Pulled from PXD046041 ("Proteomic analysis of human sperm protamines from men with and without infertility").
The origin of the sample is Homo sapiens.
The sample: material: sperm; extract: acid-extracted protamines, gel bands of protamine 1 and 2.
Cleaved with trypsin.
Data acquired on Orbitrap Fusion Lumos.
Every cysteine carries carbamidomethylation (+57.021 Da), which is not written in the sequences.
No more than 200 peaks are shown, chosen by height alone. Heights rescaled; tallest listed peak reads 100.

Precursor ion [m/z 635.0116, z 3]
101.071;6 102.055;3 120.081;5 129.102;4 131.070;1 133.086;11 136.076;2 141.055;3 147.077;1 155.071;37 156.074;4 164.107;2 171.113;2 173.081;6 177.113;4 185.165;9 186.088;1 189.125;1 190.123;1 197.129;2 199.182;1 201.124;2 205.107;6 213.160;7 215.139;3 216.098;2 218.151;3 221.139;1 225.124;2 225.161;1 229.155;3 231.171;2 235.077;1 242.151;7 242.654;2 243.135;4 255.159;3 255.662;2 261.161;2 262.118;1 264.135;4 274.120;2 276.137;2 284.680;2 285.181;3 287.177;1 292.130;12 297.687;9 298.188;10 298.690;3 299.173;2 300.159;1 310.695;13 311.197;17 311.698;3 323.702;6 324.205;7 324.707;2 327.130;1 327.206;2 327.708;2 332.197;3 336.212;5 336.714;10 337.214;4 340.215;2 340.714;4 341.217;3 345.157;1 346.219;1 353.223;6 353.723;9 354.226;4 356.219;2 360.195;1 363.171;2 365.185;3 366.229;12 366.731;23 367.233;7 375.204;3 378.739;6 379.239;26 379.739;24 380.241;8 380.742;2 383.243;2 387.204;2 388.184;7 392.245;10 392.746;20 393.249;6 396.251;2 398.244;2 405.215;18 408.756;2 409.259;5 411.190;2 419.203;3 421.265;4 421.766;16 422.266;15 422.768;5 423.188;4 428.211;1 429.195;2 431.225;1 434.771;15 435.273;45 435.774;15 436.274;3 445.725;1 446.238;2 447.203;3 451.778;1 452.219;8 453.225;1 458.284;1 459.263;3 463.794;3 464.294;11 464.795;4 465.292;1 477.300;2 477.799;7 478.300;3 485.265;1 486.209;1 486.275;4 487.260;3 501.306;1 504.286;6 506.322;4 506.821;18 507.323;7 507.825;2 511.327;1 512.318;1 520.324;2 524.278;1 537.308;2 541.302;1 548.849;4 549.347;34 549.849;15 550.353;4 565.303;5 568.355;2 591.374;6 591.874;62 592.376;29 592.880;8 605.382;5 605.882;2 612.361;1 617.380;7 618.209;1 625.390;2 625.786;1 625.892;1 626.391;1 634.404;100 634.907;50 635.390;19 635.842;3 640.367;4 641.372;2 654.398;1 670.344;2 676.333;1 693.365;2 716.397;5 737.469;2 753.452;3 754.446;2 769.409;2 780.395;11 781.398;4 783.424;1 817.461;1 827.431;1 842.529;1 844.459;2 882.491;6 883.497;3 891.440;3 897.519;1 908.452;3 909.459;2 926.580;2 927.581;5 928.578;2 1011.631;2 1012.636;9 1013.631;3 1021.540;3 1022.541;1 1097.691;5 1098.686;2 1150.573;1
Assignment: VLQGLEIELQSQLSM(ox)KA
Assignment confidence: 90%
Mods: oxidation on M15; Calculated mass: 1902.0132 Da; Error: -0.1 ppm; Explained intensity: 9%; Bond coverage: 13 of 16; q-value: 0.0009; From protein: Keratin, type I cytoskeletal 16 (KRT16, P08779); Protein's organism: Homo sapiens; Observed mass: 1902.013 Da; Order taken from the database: V1-L2, Q3-G4, K16-A17
Annotated peaks:
101.071  imm. Q
102.055  imm. E
185.165  a2
201.124  y2-NH3
213.160  b2
218.151  y2
365.185  y3
398.244  b4
445.725  y8-H2O 2+
452.219  y4
453.225  y4 iso1
501.306  y5-CH4SO
511.327  b5
565.303  y5
640.367  b6
641.372  b6 iso1
676.333  y6-NH3
693.365  y6
716.397  y7-CH4SO
753.452  b7
780.395  y7
781.398  y7 iso1
844.459  y8-CH4SO
882.491  b8
883.497  b8 iso1
908.452  y8
909.459  y8 iso1
1021.540  y9
1022.541  y9 iso1
1150.573  y10